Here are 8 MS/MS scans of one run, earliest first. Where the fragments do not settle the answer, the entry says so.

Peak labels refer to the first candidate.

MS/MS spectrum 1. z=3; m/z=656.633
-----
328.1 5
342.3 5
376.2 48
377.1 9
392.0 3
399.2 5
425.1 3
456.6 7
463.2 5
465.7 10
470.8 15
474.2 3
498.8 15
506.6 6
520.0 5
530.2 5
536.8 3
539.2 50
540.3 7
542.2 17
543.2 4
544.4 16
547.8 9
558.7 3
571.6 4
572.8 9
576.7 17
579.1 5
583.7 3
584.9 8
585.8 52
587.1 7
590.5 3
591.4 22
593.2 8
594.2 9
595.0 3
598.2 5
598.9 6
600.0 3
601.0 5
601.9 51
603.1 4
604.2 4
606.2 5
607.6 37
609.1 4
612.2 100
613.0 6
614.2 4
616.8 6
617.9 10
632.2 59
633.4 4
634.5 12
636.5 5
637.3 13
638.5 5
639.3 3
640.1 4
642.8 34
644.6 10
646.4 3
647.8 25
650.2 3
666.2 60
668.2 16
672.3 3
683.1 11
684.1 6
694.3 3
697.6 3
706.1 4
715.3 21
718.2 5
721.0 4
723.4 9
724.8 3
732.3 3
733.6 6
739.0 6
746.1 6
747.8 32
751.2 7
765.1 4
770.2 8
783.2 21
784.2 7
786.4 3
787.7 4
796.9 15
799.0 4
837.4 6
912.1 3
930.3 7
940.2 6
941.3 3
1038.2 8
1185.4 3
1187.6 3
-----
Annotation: 376.2 -> y1 +K(tmt), 539.2 -> y2 +Y, 668.2 -> y3 +E, 783.2 -> y4 +D, 930.3 -> y5 +F, 465.7 -> y5++, 594.2 -> y7++ +PC(cam), 642.8 -> y8++ +P, 1038.2 -> b7, 1185.4 -> b8 +F, 715.3 -> b10++ +DE, 796.9 -> b11++ +Y, 683.1 -> b5-H3PO4, 470.8 -> b7-H3PO4++, 544.4 -> b8-H3PO4++, 601.9 -> b9-H3PO4++, 747.8 -> b11-H3PO4++, 666.2 -> b10-H3PO4++ or b4-H2O, 377.1 -> y1 13C, 540.3 -> y2 13C, 784.2 -> y4 13C
Candidate: (tmt)-ETGS(ph)PPC(cam)FDEYK(tmt)
Confidence: probable
Also possible: (tmt)-ET(ph)GSPPC(cam)FDEYK(tmt), outside chance
These differ only in where the modification sits.
Modified residues: a TMT 6/10/11-plex tag on the N-terminus, phosphorylation on S4, carbamidomethylation on C7 and a TMT 6/10/11-plex tag on K12 | Protein: PR domain zinc finger protein 2 (Prdm2, A2A7B5) | Position in protein: 789-800 | Neutral mass: 1966.877 Da

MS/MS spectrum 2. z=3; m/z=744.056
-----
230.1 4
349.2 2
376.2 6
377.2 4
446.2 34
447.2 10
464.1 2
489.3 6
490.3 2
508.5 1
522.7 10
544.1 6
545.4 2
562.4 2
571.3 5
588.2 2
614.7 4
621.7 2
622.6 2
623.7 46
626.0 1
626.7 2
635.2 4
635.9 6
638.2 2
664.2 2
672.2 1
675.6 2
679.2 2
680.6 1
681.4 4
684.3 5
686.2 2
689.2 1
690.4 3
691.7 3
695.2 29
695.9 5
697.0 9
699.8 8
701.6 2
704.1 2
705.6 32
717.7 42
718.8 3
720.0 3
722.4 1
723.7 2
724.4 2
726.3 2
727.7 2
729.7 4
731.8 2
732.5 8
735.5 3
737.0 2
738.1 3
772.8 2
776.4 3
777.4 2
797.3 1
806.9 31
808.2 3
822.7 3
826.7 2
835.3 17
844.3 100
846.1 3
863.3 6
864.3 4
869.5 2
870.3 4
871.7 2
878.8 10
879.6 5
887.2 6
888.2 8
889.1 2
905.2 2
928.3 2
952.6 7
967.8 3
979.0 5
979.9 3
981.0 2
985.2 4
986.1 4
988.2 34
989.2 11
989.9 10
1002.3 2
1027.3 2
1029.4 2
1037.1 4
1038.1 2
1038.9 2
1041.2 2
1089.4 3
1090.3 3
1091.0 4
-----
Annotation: 376.2 -> y1 +K(tmt), 489.3 -> y2 +L, 588.2 -> y3 +V, 776.4 -> y5 +ST, 1089.4 -> y8 +PES, 545.4 -> y8++, 623.7 -> y9++ +R, 844.3 -> y13++, 544.1 -> b2 +(tmt)-FS(ph), 870.3 -> b5 +PTQ, 684.3 -> b9++, 446.2 -> b2-H3PO4, 522.7 -> b7-H3PO4++, 772.8 -> b12-H3PO4++, 835.3 -> y13-H2O++ or y13-NH3++, 878.8 -> b14-H3PO4++ or y14-H3PO4++, 447.2 -> b2-H3PO4 13C, 490.3 -> y2 13C
Candidate: (tmt)-FS(ph)PTQDRPESSTVLK(tmt)
Confidence: secure
Modified residues: a TMT 6/10/11-plex tag on the N-terminus, phosphorylation on S2 and a TMT 6/10/11-plex tag on K15 | Protein: Serine/arginine repetitive matrix protein 2 (Srrm2, Q8BTI8) | Position in protein: 1150-1164 | Neutral mass: 2229.146 Da

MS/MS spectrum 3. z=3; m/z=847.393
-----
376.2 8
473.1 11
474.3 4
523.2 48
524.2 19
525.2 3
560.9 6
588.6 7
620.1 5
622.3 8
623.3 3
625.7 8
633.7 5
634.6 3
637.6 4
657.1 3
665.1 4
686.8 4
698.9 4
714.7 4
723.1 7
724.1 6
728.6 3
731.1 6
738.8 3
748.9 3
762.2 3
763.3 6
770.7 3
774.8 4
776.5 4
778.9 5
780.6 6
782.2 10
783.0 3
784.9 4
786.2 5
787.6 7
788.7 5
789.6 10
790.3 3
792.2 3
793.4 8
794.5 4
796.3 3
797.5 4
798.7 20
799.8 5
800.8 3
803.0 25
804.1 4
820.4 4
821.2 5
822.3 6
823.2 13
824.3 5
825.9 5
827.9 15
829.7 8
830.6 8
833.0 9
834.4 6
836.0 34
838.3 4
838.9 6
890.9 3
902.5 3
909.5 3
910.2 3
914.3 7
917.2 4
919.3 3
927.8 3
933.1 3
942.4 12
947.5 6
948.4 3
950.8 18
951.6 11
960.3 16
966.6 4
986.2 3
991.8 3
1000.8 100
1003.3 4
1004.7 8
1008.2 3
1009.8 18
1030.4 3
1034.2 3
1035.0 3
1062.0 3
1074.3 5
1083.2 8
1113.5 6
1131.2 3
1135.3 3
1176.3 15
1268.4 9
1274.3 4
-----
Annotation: 376.2 -> y1 +K(tmt), 523.2 -> y2 +F, 622.3 -> y3 +V, 473.1 -> b2 +(tmt)-NE, 1009.8 -> b16++, 836.0 -> b13-H2O++, 950.8 -> b15-H2O++, 1000.8 -> b16-H2O++, 960.3 -> b16-H3PO4++ or b15++, 474.3 -> b2 13C, 524.2 -> y2 13C
Candidate: (tmt)-NEPC(cam)S(ph)SSSSESDLQTVFK(tmt)
Confidence: outside chance
Also possible: (tmt)-NEPC(cam)SS(ph)SSSESDLQTVFK(tmt), outside chance; (tmt)-NEPC(cam)SSSS(ph)SESDLQTVFK(tmt), outside chance; (tmt)-NEPC(cam)SSSSS(ph)ESDLQTVFK(tmt), outside chance
These differ only in where the modification sits.
Neutral mass: 2539.157 Da

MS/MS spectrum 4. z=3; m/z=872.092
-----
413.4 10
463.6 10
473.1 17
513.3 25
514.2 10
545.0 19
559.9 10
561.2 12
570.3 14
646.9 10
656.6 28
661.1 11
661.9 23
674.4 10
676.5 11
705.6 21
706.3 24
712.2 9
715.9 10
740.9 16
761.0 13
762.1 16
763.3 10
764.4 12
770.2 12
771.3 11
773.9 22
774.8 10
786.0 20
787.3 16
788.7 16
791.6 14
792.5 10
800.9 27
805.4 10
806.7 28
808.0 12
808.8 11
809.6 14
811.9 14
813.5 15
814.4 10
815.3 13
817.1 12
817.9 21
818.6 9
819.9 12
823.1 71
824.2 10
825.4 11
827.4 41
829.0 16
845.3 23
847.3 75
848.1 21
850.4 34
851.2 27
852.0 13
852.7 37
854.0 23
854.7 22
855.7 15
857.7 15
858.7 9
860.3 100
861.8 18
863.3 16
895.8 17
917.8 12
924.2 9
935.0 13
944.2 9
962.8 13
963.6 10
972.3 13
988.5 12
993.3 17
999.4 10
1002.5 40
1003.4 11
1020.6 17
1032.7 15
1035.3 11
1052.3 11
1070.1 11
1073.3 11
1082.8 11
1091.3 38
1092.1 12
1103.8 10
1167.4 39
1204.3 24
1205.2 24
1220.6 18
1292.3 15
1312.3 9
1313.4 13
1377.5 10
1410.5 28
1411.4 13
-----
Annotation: 513.3 -> y4, 1313.4 -> y12, 1410.5 -> y13 +P, 705.6 -> y13++, 1035.3 -> y19++, 545.0 -> b3 +(tmt)-EAD, 850.4 -> b6 +MSS, 1091.3 -> b8 +IQ, 1220.6 -> b21++, 847.3 -> y8-H3PO4, 1002.5 -> b18-H3PO4++, 514.2 -> y4 13C, 1411.4 -> y13 13C
Candidate: (tmt)-EADMSSIQIPSSPPAHGS(ph)PQLR
Confidence: probable
Modified residues: a TMT 6/10/11-plex tag on the N-terminus and phosphorylation on S18 | Protein: Serine/threonine-protein phosphatase 6 regulatory subunit 1 (Ppp6r1, Q7TSI3) | Position in protein: 728-749 | Neutral mass: 2613.254 Da

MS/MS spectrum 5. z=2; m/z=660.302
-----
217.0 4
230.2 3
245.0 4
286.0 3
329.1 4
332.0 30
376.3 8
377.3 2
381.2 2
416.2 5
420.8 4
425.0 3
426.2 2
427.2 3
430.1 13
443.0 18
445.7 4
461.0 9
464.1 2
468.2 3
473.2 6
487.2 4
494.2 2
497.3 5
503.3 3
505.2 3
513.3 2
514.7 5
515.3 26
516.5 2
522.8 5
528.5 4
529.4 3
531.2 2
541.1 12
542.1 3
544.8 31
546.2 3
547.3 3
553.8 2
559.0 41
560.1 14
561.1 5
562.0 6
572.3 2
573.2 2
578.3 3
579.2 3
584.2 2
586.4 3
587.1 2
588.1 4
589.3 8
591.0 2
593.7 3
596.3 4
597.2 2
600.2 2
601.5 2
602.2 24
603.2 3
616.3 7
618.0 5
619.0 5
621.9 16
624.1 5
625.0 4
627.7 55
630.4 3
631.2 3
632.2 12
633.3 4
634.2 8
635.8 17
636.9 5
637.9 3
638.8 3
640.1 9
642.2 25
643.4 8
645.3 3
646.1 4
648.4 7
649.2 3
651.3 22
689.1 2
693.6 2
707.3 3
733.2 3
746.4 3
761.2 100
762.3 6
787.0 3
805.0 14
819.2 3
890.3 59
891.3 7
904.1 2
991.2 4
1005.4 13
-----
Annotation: 430.1 -> y3 +DT(ph)D, 559.0 -> y4 +E, 805.0 -> y6 +FV, 904.1 -> y7 +V, 991.2 -> y8 +S, 329.1 -> b1 +(tmt)-V, 416.2 -> b2 +S, 515.3 -> b3 +V, 761.2 -> b5 +FV, 890.3 -> b6 +E, 1005.4 -> b7 +D, 217.0 -> y2-H3PO4, 332.0 -> y3-H3PO4, 461.0 -> y4-H3PO4, 541.1 -> y4-H2O, 640.1 -> y5-H2O, 487.2 -> a3, 651.3 -> p-H2O++, 542.1 -> y4-H2O 13C, 762.3 -> b5 13C, 891.3 -> b6 13C
Candidate: (tmt)-VSVFVEDT(ph)D
Confidence: secure
Modified residues: a TMT 6/10/11-plex tag on the N-terminus and phosphorylation on T8 | Protein: Myelin protein zero-like protein 2 (Mpzl2, O70255) | Position in protein: 207-215 | Neutral mass: 1318.589 Da

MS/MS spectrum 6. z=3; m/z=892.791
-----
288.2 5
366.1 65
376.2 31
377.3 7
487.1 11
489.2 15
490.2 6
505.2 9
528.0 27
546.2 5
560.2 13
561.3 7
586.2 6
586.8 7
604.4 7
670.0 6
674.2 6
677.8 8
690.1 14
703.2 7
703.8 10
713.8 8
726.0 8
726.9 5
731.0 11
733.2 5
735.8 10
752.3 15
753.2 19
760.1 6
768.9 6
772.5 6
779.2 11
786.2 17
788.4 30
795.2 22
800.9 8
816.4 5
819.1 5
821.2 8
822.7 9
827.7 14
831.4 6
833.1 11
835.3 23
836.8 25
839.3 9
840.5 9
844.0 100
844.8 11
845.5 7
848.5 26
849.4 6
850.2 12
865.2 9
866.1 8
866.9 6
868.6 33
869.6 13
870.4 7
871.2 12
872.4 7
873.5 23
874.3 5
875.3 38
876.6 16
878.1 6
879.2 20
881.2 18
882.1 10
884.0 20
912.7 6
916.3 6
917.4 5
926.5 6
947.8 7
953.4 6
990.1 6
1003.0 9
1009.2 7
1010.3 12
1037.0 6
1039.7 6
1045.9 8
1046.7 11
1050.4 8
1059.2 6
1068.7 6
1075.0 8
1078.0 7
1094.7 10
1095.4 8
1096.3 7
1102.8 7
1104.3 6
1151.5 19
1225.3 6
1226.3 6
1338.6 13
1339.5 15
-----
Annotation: 376.2 -> y1 +K(tmt), 489.2 -> y2 +I, 560.2 -> y3 +A, 788.4 -> y5 +DL, 916.3 -> y6 +Q, 487.1 -> b2 +(tmt)-EQ, 752.3 -> b5 +PPA, 1094.7 -> b19++, 953.4 -> b17-H3PO4++, 753.2 -> b12++ or b13-H3PO4++, 881.2 -> b6 or b15++, 1046.7 -> y19-H3PO4++ or y18++, 1338.6 -> y10 or b11, 377.3 -> y1 13C, 490.2 -> y2 13C
Candidate: (tmt)-EQPPAEGASEIS(ph)PASQDLAIK(tmt)
Confidence: probable
Also possible: (tmt)-EQPPAEGAS(ph)EISPASQDLAIK(tmt), outside chance
These differ only in where the modification sits.
Modified residues: a TMT 6/10/11-plex tag on the N-terminus, phosphorylation on S12 and a TMT 6/10/11-plex tag on K21 | Protein: Ras-responsive element-binding protein 1 (Rreb1, Q3UH06) | Position in protein: 1298-1318 | Neutral mass: 2675.351 Da

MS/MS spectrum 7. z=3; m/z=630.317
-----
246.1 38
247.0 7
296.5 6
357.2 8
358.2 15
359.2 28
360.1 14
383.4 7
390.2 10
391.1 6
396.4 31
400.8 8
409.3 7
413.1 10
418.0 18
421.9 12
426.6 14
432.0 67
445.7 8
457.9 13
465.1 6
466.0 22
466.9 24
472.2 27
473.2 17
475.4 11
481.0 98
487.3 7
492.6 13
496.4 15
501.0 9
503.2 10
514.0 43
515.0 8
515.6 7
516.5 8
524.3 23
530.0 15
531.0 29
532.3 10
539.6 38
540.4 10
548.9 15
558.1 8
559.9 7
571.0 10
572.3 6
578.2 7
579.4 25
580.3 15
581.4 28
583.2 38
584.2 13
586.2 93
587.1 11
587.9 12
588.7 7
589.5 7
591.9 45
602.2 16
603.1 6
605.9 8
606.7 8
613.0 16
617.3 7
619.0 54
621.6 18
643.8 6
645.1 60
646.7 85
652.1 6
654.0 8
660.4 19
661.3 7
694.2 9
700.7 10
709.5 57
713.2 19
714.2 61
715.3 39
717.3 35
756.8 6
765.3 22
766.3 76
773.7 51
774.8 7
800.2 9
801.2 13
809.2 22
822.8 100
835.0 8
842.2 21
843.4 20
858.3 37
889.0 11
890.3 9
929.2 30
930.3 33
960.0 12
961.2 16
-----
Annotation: 246.1 -> y2 +AR, 359.2 -> y3 +L, 472.2 -> y4 +L, 714.2 -> y6 +LE, 842.2 -> y7 +Q, 421.9 -> y7++, 929.2 -> y8 +S, 465.1 -> y8++, 501.0 -> y9++ +A, 586.2 -> y11++ +GN, 481.0 -> b7++, 524.3 -> b8++ +S, 645.1 -> b10++ +QL, 709.5 -> b11++ +E, 766.3 -> b12++ +L, 822.8 -> b13++ +L, 858.3 -> b14++ +A, 660.4 -> b11-H3PO4++, 756.8 -> b12-H2O++, 619.0 -> a3
Candidate: (tmt)-S(ph)YSAGNASQLELLAR
Confidence: uncertain
Also possible: (tmt)-SYS(ph)AGNASQLELLAR, uncertain
These differ only in where the modification sits.
Protein: KN motif and ankyrin repeat domains 1 (Kank1, E9Q238) | Position in protein: 323-337 | Neutral mass: 1887.929 Da

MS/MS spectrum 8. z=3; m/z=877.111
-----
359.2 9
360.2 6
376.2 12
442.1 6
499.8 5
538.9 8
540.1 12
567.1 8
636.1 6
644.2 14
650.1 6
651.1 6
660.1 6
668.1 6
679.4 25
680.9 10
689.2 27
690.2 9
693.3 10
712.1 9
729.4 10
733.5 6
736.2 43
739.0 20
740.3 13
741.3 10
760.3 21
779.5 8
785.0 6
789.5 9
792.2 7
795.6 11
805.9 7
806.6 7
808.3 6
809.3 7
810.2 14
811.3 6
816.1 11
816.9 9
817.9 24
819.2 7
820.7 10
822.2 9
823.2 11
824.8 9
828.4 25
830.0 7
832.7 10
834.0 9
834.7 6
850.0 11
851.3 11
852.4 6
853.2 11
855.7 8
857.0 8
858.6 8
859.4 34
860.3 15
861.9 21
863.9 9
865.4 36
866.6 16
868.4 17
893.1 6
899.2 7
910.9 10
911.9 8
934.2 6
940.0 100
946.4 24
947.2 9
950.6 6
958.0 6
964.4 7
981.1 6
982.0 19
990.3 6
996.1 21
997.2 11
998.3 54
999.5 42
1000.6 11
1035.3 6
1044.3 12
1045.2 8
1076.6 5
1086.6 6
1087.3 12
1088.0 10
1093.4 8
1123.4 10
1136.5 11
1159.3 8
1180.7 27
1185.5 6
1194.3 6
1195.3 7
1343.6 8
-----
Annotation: 359.2 -> y3 +PSR, 540.1 -> y4 +T(ph), 668.1 -> y5 +Q, 739.0 -> y6 +A, 810.2 -> y7 +A, 996.1 -> y9 +GE, 1159.3 -> y10 +Y, 816.1 -> y14++, 865.4 -> y15++ +V, 1044.3 -> y18++ +ELN, 899.2 -> b6, 998.3 -> b7 +V, 679.4 -> b10++ +PVY, 736.2 -> b11++ +L, 442.1 -> y4-H3PO4, 650.1 -> y5-H2O, 651.1 -> y5-NH3, 712.1 -> y7-H3PO4, 792.2 -> y7-H2O, 644.2 -> a4, 811.3 -> y7 13C, 997.2 -> y9 13C, 999.5 -> b7 13C
Candidate: (tmt)-LAEELNVPVYLYGEAAQT(ph)PSR
Confidence: probable
Also possible: (tmt)-LAEELNVPVYLYGEAAQTPS(ph)R, outside chance
These differ only in where the modification sits.
Modified residues: a TMT 6/10/11-plex tag on the N-terminus and phosphorylation on T18 | Protein: Formimidoyltransferase-cyclodeaminase (Ftcd, Q91XD4) | Position in protein: 115-135 | Neutral mass: 2628.311 Da

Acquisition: This one is from Mus musculus. Urea lysis, reduction/alkylation, Lys-C/trypsin digestion, TMT16plex (heart, kidney) or TMT11plex (liver) labelling with pooled reference channel, Fe-NTA phosphopeptide enrichment; nanoLC on Orbitrap Eclipse/Lumos, SPS-MS3, FAIMS. Sample details: strain: Collaborative Cross strains (mixed in multiplex); material: liver; treatment: fasted 6 hours; extract: Fe-NTA phosphopeptide enrichment; multiplexed samples: male and female mice of 58 Collaborative Cross strains plus pooled reference. The digesting enzyme was trypsin. MS2 fragmentation method: CID. Low-resolution MS/MS; allow 0.5 m/z on fragment masses.